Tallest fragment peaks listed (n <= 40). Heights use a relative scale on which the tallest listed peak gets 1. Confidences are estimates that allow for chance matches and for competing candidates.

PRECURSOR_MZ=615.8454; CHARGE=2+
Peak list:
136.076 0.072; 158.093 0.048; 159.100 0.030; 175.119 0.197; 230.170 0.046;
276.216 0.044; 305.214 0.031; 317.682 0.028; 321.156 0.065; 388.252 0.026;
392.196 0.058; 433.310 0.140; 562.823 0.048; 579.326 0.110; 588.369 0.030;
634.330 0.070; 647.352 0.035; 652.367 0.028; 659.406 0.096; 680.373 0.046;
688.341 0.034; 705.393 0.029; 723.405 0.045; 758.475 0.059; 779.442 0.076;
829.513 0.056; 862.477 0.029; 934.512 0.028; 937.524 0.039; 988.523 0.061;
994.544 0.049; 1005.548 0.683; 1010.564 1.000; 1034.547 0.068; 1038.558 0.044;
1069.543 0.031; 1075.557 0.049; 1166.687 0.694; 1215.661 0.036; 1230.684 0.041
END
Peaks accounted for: [(175.119, "y1"), (579.326, "y5"), (680.373, "y6"), (779.442, "y7"), (652.367, "b3"), (723.405, "b4"), (158.093, "y1-17"), (321.156, "y2-17"), (392.196, "y3-17"), (588.369, "b3-64"), (659.406, "b4-64"), (705.393, "b4-18"), (758.475, "b5-64"), (829.513, "b6-64"), (1038.558, "b7-18"), (1230.684, "precursor"), (136.076, "immonium Y"), (305.214, "tag ion")]
Interpretation: (+304.21)-M(+15.99)VTAVAYR
P(correct): 0.99
Lower-ranked matches: none found
Chemical formula: C48[13C]7H92N12[15N]2O15S
Calculated monoisotopic mass: 1229.6763 Da
Precursor error: -0.0 ppm
Explained intensity: 26%
Bonds covered: 5 of 7
Cleavage: one end was not made by the enzyme
Stretches of unproven order: V5-Y7

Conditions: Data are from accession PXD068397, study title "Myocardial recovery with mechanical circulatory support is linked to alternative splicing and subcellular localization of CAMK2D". The sample originates from Homo sapiens. Enzymatic digestion was performed using trypsin. MS/MS acquired on Q Exactive HF-X. Where isotope peaks gave a fragment's charge, it was converted to its singly charged m/z.